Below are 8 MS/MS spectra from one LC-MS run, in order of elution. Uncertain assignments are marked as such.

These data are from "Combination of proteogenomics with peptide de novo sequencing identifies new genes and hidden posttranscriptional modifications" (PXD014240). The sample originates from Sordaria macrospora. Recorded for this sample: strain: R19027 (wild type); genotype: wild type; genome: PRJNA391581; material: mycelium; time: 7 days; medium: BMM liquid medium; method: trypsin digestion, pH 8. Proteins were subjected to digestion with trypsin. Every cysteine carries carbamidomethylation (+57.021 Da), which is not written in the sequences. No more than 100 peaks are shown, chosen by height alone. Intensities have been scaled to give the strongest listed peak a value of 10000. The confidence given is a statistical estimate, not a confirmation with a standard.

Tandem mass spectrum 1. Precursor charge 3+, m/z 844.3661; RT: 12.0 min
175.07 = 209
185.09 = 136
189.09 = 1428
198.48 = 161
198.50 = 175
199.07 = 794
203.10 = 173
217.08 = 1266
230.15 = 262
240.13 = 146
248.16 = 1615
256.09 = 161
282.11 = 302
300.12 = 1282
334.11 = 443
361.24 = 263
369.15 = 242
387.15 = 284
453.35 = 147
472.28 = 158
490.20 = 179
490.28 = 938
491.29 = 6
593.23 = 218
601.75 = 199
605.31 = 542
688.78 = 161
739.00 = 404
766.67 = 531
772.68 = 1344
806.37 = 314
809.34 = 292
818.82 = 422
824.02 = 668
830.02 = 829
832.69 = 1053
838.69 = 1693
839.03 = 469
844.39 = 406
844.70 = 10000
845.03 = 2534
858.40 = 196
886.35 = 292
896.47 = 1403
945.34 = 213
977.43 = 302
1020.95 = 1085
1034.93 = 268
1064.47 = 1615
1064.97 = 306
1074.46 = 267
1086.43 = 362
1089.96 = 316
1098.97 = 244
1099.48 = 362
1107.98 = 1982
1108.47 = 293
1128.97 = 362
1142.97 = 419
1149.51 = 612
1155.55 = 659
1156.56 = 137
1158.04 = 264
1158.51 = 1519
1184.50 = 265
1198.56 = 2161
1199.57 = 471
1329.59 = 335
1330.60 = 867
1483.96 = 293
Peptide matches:
1. DTTSSSSEQKESSGSDYKDEITK with a sodium ion in place of a proton (+21.982 Da) (unlocalised) [possible, 40%]
Precursor neutral mass: 2530.076 Da
Annotated peaks: 189.09: a2+ | 199.07: b2-H2O+ | 217.08: b2+ | 230.15: y2-H2O+ | 248.16: y2+ | 300.12: b3-H2O+ | 361.24: y3+ | 387.15: b4-H2O+ | 472.28: y4-H2O+ | 490.28: y4+ | 593.23: b11-NH3++ | 601.75: b11++ | 605.31: y5+ | 838.69: precursor-NH3+++ | 839.03: precursor-NH3+++ 13C | 896.47: y7+ | 945.34: b9+ | 1098.97: y20-NH3++ | 1155.55: y10+ | 1156.56: y10+ 13C

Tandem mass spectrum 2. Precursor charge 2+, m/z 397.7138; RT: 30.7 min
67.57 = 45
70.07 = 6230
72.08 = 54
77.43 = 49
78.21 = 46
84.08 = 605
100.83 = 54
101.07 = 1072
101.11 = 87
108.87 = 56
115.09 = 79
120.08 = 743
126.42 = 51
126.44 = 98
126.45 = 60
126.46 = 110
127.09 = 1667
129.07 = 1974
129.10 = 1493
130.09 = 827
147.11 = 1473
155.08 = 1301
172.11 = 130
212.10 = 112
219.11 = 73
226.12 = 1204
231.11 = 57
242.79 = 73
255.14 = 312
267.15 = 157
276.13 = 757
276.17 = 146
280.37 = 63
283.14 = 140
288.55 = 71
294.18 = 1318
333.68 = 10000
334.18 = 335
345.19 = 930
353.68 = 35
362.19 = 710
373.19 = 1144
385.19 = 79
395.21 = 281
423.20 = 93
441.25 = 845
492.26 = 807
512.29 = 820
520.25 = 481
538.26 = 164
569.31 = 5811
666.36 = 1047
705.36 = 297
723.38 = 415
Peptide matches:
1. AGPGAFFK [confident, 99%]
Chemical formula: C39H55N9O9
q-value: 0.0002
Precursor neutral mass: 793.413 Da
Termini: one end was not made by the enzyme
Annotated peaks: 70.07: immonium P | 84.08: immonium K-NH3 | 101.07: a2+ | 101.11: immonium K | 120.08: immonium F | 127.09: int GP-CO | 129.07: b2+ | 129.10: y1-H2O+ | 130.09: y1-NH3+ | 147.11: y1+ | 155.08: int GP | 212.10: int GPG | 219.11: int AF | 226.12: b3+ | 255.14: a4+ | 276.13: int GAF | 276.17: y2-H2O+ | 283.14: b4+ | 294.18: y2+ | 333.68: y6++ | 334.18: y6++ 13C | 353.68: y7-NH3++ | 362.19: y7++ | 373.19: int PGAF | 423.20: int GAFF | 441.25: y3+ | 512.29: y4+ | 520.25: int PGAFF | 569.31: y5+ | 666.36: y6+ | 723.38: y7+

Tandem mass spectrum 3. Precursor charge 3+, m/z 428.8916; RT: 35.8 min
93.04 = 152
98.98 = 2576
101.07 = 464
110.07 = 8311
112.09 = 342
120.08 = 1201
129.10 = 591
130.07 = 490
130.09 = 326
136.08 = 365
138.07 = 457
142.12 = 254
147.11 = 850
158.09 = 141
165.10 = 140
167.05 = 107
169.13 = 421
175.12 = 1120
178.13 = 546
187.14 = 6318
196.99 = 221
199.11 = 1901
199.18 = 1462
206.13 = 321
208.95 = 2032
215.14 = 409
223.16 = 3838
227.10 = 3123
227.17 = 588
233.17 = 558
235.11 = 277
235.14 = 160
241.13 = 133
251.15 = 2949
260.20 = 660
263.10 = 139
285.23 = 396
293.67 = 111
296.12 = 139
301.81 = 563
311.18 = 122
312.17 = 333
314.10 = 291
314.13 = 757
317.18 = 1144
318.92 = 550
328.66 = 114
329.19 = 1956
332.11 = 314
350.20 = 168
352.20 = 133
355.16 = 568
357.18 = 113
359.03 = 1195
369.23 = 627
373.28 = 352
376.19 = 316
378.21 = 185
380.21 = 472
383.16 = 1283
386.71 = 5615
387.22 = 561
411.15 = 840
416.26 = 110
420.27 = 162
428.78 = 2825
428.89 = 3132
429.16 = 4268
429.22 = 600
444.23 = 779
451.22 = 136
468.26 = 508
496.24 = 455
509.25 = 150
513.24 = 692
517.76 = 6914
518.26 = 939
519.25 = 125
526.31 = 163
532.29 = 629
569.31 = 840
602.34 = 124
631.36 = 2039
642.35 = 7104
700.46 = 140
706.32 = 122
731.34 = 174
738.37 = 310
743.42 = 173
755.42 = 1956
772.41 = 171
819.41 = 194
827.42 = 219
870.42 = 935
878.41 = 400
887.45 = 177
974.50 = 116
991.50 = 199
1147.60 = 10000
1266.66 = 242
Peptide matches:
1. HLFDWTRPGR [confident, 99%]
Chemical formula: C59H85N19O14
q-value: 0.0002
Precursor neutral mass: 1283.653 Da
Termini: one end was not made by the enzyme
Annotated peaks: 110.07: immonium H | 112.09: immonium R-NH3 | 120.08: immonium F | 158.09: y1-NH3+ | 165.10: y3++ | 175.12: y1+ | 223.16: a2+ | 235.11: int FD-CO | 251.15: b2+ | 263.10: int FD | 293.67: y5++ | 312.17: y3-NH3+ | 329.19: y3+ | 380.21: b3-H2O+ | 386.71: y6++ | 387.22: y6++ 13C | 428.89: precursor+++ | 429.22: precursor+++ 13C | 444.23: y7++ | 509.25: y8-NH3++ | 513.24: b4+ | 517.76: y8++ | 518.26: y8++ 13C | 569.31: y5-NH3+ | 772.41: y6+ | 870.42: y7-NH3+ | 887.45: y7+ | 1147.60: y9+

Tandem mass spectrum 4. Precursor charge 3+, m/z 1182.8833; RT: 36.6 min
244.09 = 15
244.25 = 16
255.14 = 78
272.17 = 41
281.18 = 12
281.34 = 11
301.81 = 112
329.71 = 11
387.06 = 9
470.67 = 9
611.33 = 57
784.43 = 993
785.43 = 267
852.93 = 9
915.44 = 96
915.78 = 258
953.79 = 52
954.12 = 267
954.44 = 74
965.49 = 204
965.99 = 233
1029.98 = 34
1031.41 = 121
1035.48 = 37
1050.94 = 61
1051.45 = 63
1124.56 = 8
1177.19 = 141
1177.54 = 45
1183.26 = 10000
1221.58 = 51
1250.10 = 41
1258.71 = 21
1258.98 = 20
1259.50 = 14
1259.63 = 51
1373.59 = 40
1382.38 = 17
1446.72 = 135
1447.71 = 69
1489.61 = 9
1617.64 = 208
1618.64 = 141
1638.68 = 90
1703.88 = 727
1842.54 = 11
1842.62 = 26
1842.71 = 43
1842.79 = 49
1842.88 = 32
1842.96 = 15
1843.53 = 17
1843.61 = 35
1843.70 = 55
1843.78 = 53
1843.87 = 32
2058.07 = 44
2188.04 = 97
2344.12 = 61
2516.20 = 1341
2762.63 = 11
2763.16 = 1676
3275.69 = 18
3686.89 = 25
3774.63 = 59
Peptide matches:
1. SLNEEDDIDGDREEPETRPQPPQDSPVTQPR [probable, 90%]
Chemical formula: C145H228N44O60
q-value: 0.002
Precursor neutral mass: 3545.628 Da
Termini: one end was not made by the enzyme
Annotated peaks: 244.09: int NE | 255.14: y2-NH3+ | 272.17: y2+ | 784.43: y7+ | 785.43: y7+ 13C | 965.49: y17++ | 965.99: y17++ 13C | 1031.41: b9+ | 1050.94: b18++ | 1051.45: b18++ 13C | 1124.56: y10+ | 1177.19: precursor-NH3+++ | 1221.58: y21-NH3++ | 1250.10: y22-NH3++ | 1373.59: b24-NH3++ | 1446.72: y13+ | 1617.64: b14+ | 1618.64: b14+ 13C | 1703.88: y15+ | 2188.04: y19+ | 2344.12: y20+ | 2516.20: y22+ | 2763.16: b24+

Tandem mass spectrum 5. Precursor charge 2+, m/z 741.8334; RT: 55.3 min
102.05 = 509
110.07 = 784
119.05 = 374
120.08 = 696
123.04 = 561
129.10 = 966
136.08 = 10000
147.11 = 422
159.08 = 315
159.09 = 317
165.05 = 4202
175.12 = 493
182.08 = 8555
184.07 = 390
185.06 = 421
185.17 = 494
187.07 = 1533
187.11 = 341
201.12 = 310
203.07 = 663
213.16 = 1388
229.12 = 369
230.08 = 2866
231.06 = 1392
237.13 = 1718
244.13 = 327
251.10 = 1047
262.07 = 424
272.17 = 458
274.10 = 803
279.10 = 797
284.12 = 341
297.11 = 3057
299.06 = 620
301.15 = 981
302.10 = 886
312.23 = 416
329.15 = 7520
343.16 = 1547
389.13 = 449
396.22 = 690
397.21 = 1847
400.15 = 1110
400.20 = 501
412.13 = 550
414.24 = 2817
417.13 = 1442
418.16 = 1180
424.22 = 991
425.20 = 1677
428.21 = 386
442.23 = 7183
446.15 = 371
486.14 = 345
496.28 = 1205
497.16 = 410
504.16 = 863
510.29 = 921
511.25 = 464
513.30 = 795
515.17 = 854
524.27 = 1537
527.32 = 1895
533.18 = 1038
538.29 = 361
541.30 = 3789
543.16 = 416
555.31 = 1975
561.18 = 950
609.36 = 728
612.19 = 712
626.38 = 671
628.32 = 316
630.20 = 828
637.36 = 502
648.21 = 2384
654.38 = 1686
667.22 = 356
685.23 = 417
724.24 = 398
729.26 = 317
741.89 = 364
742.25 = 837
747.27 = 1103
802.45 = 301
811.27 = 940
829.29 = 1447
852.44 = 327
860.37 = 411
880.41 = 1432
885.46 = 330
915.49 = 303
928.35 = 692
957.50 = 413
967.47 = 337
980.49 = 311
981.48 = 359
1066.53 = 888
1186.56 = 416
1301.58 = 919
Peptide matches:
1. IN[+0.9840]NVIVSGSGEDDY [probable, 90%]
Chemical formula: C62H95N15O27
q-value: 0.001
Precursor neutral mass: 1481.652 Da
Annotated peaks: 102.05: immonium E | 136.08: immonium Y | 182.08: y1+ | 201.12: a2+ | 229.12: b2+ | 244.13: int VSG | 274.10: int SGE | 279.10: y2-H2O+ | 297.11: y2+ | 302.10: int GED | 312.23: int VIV | 329.15: int N[+0.9840]NV | 343.16: b3+ | 389.13: int SGED | 412.13: y3+ | 414.24: a4+ | 417.13: int GEDD | 424.22: b4-H2O+ | 425.20: b4-NH3+ | 442.23: b4+ | 527.32: a5+ | 538.29: b5-NH3+ | 555.31: b5+ | 626.38: a6+ | 637.36: b6-NH3+ | 654.38: b6+ | 667.22: y6-H2O+ | 685.23: y6+ | 724.24: y7-H2O+ | 811.27: y8-H2O+ | 829.29: y8+ | 885.46: b9+ | 928.35: y9+ | 1186.56: b12+ | 1301.58: b13+

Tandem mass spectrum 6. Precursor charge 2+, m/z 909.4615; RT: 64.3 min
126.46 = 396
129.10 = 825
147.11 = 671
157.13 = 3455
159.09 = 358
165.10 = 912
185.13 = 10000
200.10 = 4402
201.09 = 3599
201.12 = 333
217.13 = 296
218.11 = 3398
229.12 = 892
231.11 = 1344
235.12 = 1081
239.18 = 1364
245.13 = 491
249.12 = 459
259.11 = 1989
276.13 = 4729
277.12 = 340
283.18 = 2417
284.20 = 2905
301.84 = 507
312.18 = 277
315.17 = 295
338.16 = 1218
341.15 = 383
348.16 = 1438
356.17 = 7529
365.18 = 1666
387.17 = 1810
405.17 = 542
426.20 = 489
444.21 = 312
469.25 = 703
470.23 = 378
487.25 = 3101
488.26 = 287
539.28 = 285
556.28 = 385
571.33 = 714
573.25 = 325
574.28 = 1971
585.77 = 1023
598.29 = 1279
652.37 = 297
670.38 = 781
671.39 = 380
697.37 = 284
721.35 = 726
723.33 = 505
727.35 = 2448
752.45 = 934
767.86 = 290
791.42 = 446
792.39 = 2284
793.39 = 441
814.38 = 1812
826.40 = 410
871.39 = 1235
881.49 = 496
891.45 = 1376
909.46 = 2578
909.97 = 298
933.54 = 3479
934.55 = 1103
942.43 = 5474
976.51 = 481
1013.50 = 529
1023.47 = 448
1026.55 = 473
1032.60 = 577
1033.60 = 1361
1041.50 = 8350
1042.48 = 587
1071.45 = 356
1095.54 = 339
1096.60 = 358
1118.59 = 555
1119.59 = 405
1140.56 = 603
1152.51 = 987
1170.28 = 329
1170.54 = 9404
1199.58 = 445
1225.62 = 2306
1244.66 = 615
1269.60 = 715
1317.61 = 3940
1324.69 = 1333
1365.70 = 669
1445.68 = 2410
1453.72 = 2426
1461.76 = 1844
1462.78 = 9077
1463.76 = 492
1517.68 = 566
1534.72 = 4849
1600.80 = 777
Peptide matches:
1. FAHPFVN[+0.9840]LVAFSPNEK [likely, 75%]
Precursor neutral mass: 1816.908 Da
Annotated peaks: 129.10: y1-H2O+ | 147.11: y1+ | 284.20: int LVA | 338.16: b3-H2O+ | 341.15: int PNE | 356.17: b3+ | 470.23: y4-NH3+ | 487.25: y4+ | 488.26: y4+ 13C | 556.28: y5-H2O+ | 574.28: y5+ | 721.35: y6+ | 791.42: y14-H2O++ | 792.39: y7+ | 793.39: y7+ 13C | 814.38: b7+ | 891.45: y8+ | 1026.55: b9+ | 1244.66: b11+ | 1365.70: y12+ | 1462.78: y13+

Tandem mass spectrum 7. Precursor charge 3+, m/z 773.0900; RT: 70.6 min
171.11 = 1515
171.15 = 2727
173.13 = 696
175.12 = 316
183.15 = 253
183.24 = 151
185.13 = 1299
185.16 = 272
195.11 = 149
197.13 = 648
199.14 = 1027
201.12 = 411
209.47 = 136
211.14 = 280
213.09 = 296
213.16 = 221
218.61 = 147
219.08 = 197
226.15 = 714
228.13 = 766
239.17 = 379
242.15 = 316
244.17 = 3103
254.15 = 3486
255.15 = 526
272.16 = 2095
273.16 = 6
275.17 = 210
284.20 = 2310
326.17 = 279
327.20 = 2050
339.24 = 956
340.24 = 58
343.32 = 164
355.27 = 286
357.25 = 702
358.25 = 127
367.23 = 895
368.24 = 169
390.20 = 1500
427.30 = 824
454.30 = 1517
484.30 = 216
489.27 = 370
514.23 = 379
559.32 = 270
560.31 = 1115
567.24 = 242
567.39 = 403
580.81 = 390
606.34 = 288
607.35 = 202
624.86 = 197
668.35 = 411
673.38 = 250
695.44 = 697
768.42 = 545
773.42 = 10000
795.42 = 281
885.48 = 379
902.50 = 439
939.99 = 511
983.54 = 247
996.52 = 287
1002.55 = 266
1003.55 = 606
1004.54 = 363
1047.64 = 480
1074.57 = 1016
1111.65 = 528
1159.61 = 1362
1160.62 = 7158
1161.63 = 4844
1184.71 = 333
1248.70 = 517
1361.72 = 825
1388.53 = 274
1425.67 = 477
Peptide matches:
1. VALVTGGGTGIGLM[+15.9949]ATQTLAVN[+0.9840]GAK [probable, 90%]
Chemical formula: C99H173N27O34S
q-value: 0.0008
Precursor neutral mass: 2316.248 Da
Annotated peaks: 201.12: y2-NH3+ | 275.17: y3+ | 284.20: b3+ | 390.20: y4+ | 489.27: y5+ | 560.31: y6+ | 673.38: y7+ | 795.42: b10-H2O+ | 885.48: y9-NH3+ | 902.50: y9+ | 983.54: b12+ | 1003.55: y10+ | 1074.57: y11+

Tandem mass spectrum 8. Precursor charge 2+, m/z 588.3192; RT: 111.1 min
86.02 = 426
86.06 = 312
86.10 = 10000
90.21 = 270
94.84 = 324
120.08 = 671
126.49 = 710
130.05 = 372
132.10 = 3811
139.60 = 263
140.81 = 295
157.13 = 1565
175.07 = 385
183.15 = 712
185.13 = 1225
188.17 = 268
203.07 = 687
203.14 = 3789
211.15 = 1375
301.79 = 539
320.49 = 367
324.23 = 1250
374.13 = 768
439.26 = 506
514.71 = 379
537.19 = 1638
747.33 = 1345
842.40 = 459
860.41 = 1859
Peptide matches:
1. DSGNYPILLAL [confident, 99%]
Chemical formula: C54H86N12O17
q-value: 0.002
Precursor neutral mass: 1174.624 Da
Termini: one end was not made by the enzyme
Annotated peaks: 86.10: immonium L/I | 132.10: y1+ | 175.07: a2+ | 183.15: int PI-CO | 185.13: y2-H2O+ | 203.07: b2+ | 203.14: y2+ | 211.15: int PI | 324.23: int PIL | 374.13: b4+ | 537.19: b5+ | 747.33: b7+ | 842.40: b8-H2O+ | 860.41: b8+